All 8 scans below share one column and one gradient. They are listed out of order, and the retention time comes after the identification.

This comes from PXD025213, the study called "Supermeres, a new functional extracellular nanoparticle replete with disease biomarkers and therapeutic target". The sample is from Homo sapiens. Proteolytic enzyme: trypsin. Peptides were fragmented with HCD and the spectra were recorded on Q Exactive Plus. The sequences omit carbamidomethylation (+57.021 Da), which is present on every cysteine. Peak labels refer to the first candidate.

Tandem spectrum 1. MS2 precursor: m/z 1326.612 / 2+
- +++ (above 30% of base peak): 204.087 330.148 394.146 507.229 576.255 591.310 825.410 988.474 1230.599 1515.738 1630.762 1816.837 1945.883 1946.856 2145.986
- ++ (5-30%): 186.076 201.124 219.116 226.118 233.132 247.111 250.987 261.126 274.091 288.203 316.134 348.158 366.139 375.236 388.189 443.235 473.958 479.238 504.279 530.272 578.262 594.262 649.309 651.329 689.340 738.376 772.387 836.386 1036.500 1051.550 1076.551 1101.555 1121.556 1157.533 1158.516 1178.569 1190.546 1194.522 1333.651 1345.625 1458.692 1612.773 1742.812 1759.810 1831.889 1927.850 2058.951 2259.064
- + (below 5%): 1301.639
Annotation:
- y2 +LR, 288.203
- y3 +S, 375.236
- y4 +E, 504.279
- y5 +S, 591.310
- y6 +F, 738.376
- y7 +S, 825.410
- y8 +Y, 988.474
- y9 +I, 1101.555
- y10 +E, 1230.599
- y11 +D, 1345.625
- y12 +L, 1458.692
- y13 +G, 1515.738
- y14 +D, 1630.762
- y15 +E, 1759.810
- y16 +G, 1816.837
- y17 +E, 1945.883
- y18 +L, 2058.951
- y19 +S, 2145.986
- y20 +I, 2259.064
- b2 +M[Oxidation]V, 247.111
- b3 +M[Oxidation], 394.146
- b4 +I, 507.229
- b5 +S, 594.262
- b7 +LE, 836.386
- y17-18, 1927.850
- b3-64, 330.148
- b4-64, 443.235
- b5-18, 576.255
- b6-18, 689.340
- b7-64, 772.387
- a2, 219.116
- a4, 479.238
- int. IS, 201.124
- int. M[Oxidation]I-28, 233.132
- int. M[Oxidation]I, 261.126
- int. M[Oxidation]IS, 348.158
Proposed peptide: M[Oxidation]VM[Oxidation]ISLEGEDGLDEIYSFSESLR [99%]
tR = 117.0 min

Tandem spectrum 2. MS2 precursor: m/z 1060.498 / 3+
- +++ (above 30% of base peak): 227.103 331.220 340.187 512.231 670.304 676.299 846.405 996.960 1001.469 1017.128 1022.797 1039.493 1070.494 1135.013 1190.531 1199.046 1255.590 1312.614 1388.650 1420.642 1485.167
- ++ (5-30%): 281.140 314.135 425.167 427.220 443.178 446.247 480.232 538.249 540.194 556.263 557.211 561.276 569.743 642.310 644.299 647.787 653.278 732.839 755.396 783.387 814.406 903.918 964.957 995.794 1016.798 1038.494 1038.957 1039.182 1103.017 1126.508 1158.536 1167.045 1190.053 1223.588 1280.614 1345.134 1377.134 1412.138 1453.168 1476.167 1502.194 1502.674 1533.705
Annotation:
- y2 +RR, 331.220
- y3 +D, 446.247
- y4 +D, 561.276
- y4(2+), 281.140
- y5 +D, 676.299
- y8(2+) +M[Oxidation]VT, 512.231
- y9(2+) +D, 569.743
- y11(2+) +GV, 647.787
- y13(2+) +IG, 732.839
- y15(2+) +NL, 846.405
- y16(2+) +D, 903.918
- y17(2+) +W, 996.960
- y18(2+) +F, 1070.494
- y19(2+) +E, 1135.013
- y20(2+) +Q, 1199.046
- y21(2+) +L, 1255.590
- y22(2+) +N, 1312.614
- y23(2+) +E, 1377.134
- y24(2+) +S, 1420.642
- y25(2+) +E, 1485.167
- y26(2+) +P, 1533.705
- y26(3+), 1022.797
- b3 +LPE, 340.187
- b4 +S, 427.220
- b5 +E, 556.263
- b6 +N, 670.304
- b7 +L, 783.387
- y8-64(2+), 480.232
- y15-64(2+), 814.406
- y17-64(2+), 964.957
- y18-64(2+), 1038.494
- y19-64(2+), 1103.017
- y19-17(2+), 1126.508
- y20-64(2+), 1167.045
- y20-17(2+), 1190.531
- y21-64(2+), 1223.588
- y22-64(2+), 1280.614
- y23-64(2+), 1345.134
- y24-64(2+), 1388.650
- y24-17(2+), 1412.138
- y25-64(2+), 1453.168
- y25-18(2+), 1476.167
- b5-18, 538.249
- b6-17, 653.278
- a6, 642.310
- a7, 755.396
- int. PE, 227.103
- int. PES, 314.135
- int. PESE, 443.178
Proposed peptide: LPESENLQEFWDNLIGGVDM[Oxidation]VTDDDRR [99%]
tR = 135.6 min

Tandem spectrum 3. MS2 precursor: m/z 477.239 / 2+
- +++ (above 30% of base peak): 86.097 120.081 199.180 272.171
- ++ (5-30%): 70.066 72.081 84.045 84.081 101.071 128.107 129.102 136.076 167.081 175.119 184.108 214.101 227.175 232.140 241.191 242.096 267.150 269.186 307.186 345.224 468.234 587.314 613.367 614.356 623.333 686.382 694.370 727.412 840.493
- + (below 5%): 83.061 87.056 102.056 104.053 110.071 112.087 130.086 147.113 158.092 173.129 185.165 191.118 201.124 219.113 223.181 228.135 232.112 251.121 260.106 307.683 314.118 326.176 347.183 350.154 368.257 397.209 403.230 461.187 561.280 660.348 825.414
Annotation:
- y1 +R, 175.119
- y2 +G, 232.140
- y3 +L, 345.224
- y5 +FM, 623.333
- y6 +A, 694.370
- y7 +M, 825.414
- b2 +QM, 260.106
- y1-17, 158.092
- b2-18, 242.096
- b3-17, 314.118
- b4-17, 461.187
- a1, 101.071
- a2, 232.112
- precursor-18(2+), 468.234
- int. MAF, 350.154
- imm. Q-17, 84.045
- imm. L/I, 86.097
- imm. M, 104.053
- imm. R-17, 112.087
- imm. F, 120.081
Proposed peptide: QMAFMLGR [99%]
Looks chimeric with: ILNPLLDR [z=2] - b2 227.175, y3 403.230, y5 613.367, y6 727.412, y7 840.493
tR = 72.0 min

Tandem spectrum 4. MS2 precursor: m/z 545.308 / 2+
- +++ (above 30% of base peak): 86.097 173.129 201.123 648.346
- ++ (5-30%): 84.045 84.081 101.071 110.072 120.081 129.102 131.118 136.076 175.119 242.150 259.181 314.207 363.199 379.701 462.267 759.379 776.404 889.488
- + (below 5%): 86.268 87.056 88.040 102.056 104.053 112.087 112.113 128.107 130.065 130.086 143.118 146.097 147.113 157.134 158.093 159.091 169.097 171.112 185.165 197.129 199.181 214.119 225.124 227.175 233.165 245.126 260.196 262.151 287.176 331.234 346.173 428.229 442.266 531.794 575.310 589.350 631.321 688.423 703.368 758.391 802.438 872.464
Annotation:
- y1 +R, 175.119
- y2 +S, 262.151
- y3 +T, 363.199
- y4 +V, 462.267
- y5 +W, 648.346
- y6 +Q, 776.404
- y7 +L, 889.488
- b2 +SL, 201.123
- b3 +L, 314.207
- b4 +Q, 442.266
- y1-17, 158.093
- y2-17, 245.126
- y3-17, 346.173
- y5-17, 631.321
- y6-18, 758.391
- y6-17, 759.379
- y6-18(2+), 379.701
- y7-17, 872.464
- a2, 173.129
- int. LL-28, 199.181
- int. LL, 227.175
- int. LQ, 242.150
- int. LQW, 428.229
- imm. Q-17, 84.045
- imm. L/I, 86.097
- imm. Q, 101.071
- imm. R-17, 112.087
- imm. W, 159.091
Proposed peptide: SLLQWVTSR [99%]
tR = 93.7 min

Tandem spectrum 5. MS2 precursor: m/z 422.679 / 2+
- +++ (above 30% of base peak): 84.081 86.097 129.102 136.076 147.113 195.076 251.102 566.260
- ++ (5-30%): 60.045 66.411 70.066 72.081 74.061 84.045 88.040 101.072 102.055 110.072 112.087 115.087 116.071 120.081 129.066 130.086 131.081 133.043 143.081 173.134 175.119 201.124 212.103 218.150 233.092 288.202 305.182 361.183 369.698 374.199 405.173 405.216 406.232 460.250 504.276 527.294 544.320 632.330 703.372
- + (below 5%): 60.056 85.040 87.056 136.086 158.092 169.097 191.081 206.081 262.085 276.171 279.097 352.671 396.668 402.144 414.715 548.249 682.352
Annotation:
- y1 +K, 147.113
- y2 +A, 218.150
- y3 +S, 305.182
- y4 +T, 406.232
- y5 +C, 566.260
- b2 +DY, 279.097
- y1-18, 129.102
- y1-17, 130.086
- y2-17, 201.124
- y5-18, 548.249
- a1, 88.040
- a2, 251.102
- imm. S, 60.045
- imm. T, 74.061
- imm. K-17, 84.081
- imm. C(cam), 133.043
- imm. Y, 136.076
Proposed peptide: DYCTSAK [98%]
tR = 15.5 min

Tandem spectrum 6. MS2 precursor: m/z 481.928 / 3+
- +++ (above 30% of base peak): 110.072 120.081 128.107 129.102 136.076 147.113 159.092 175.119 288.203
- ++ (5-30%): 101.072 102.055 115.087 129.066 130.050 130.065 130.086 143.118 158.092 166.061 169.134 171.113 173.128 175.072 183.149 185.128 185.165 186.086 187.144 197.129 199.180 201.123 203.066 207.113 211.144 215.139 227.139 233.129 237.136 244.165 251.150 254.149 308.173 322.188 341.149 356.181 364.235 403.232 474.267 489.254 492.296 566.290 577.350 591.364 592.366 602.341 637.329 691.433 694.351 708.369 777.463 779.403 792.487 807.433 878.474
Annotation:
- y1 +R, 175.119
- y2 +L, 288.203
- y3 +D, 403.232
- y4 +A, 474.267
- y5 +Y, 637.329
- y6 +A, 708.369
- y7 +A, 779.403
- y8 +V, 878.474
- b2 +DS, 203.066
- b5 +LIH, 566.290
- b8 +VAA, 807.433
- y1-17, 158.092
- a2, 175.072
- int. HVA, 308.173
- int. LIH, 364.235
- imm. H, 110.072
- imm. Y, 136.076
Proposed peptide: DSLIHVAAYADLR [99%]
tR = 78.8 min

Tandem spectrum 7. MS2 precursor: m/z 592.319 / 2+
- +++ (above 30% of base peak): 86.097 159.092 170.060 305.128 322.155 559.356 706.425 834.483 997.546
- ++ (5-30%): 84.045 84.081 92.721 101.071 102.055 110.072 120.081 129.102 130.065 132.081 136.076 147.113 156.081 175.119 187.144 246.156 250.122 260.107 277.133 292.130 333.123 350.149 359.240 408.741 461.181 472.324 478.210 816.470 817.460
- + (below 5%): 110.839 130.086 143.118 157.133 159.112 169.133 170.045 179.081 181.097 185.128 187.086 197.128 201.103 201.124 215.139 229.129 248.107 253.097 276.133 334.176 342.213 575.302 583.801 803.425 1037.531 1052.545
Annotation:
- y1 +R, 175.119
- y2 +A, 246.156
- y3 +L, 359.240
- y4 +I, 472.324
- y5 +S, 559.356
- y6 +F, 706.425
- y7 +Q, 834.483
- y8 +Y, 997.546
- b2 +WY, 350.149
- b3 +Q, 478.210
- y2-17, 229.129
- y3-17, 342.213
- y7-18, 816.470
- y7-17, 817.460
- y7-18(2+), 408.741
- b3-17, 461.181
- a2, 322.155
- precursor-17(2+), 583.801
- int. LA-28, 157.133
- int. LA, 185.128
- int. SI, 201.124
- int. QF, 276.133
- int. YQ, 292.130
- imm. Q-17, 84.045
- imm. L/I, 86.097
- imm. Q, 101.071
- imm. F, 120.081
- imm. Y, 136.076
- imm. W, 159.092
Proposed peptide: WYQFSILAR [99%]
tR = 92.8 min

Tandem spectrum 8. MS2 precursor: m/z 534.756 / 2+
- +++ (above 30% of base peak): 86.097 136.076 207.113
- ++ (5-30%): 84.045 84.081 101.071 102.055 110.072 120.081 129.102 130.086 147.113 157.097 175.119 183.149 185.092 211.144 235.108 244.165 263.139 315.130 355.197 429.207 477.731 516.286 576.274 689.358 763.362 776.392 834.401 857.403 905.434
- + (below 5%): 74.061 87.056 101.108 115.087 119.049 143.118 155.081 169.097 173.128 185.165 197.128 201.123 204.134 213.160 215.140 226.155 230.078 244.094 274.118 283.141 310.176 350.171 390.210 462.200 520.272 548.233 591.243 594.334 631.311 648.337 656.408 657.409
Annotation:
- y1 +K, 147.113
- y2 +P, 244.165
- y4 +FE, 520.272
- y5 +Q, 648.337
- y6 +D, 763.362
- y7 +A, 834.401
- y8 +A, 905.434
- b2 +YA, 235.108
- y1-18, 129.102
- y1-17, 130.086
- y2-18, 226.155
- y3-18, 355.197
- y5-17, 631.311
- a2, 207.113
- int. DQ, 244.094
- int. ADQ, 315.130
- int. ADQF, 462.200
- imm. E-18, 84.045
- imm. K-17, 84.081
- imm. Q, 101.071
- imm. K, 101.108
- imm. E, 102.055
- imm. F, 120.081
- imm. Y, 136.076
Proposed peptide: YAADQFEPK [99%]
tR = 46.7 min